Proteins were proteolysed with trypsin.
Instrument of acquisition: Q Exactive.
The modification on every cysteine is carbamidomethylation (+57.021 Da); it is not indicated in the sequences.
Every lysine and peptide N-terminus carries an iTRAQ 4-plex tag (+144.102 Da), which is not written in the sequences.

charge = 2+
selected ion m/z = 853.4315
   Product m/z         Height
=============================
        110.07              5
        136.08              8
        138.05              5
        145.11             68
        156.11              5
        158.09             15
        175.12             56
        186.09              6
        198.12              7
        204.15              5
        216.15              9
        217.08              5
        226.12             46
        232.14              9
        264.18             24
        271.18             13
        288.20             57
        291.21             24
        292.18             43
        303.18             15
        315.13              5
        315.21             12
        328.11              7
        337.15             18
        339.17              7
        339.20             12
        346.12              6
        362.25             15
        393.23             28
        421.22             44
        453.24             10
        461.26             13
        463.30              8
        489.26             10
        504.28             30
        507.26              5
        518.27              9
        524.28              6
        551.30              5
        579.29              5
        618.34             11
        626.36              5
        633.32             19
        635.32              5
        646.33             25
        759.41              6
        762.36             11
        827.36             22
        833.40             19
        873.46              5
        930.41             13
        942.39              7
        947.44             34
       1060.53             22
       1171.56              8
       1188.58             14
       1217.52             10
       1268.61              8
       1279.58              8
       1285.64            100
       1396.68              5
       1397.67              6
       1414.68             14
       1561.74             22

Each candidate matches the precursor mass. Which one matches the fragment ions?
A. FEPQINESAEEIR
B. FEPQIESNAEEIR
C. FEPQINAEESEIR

Answer: C

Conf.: almost certain
Identified fragments: whole tag (145.11), y1-NH3 (158.09), y1 (175.12), internal NA (186.09), internal PQ-CO (198.12), internal ES (217.08), internal PQ (226.12), a1 (264.18), y2-NH3 (271.18), y2 (288.20), b1 (292.18), internal NAE (315.13), internal EES-H2O (328.11), internal PQI (339.20), internal EES (346.12), a2 (393.23), b2 (421.22), internal PQIN (453.24), y4 (504.28), b3 (518.27), internal PQINA (524.28), a4 (618.34), y5 (633.32), b4 (646.33), b5 (759.41), y6 (762.36), y7 (833.40), b6 (873.46), y8-NH3 (930.41), y8 (947.44), y9 (1060.53), y10-NH3 (1171.56), y10 (1188.58), y11-NH3 (1268.61), y11 (1285.64), y12-H2O (1396.68), y12-H2O isotope (1397.67), y12 (1414.68)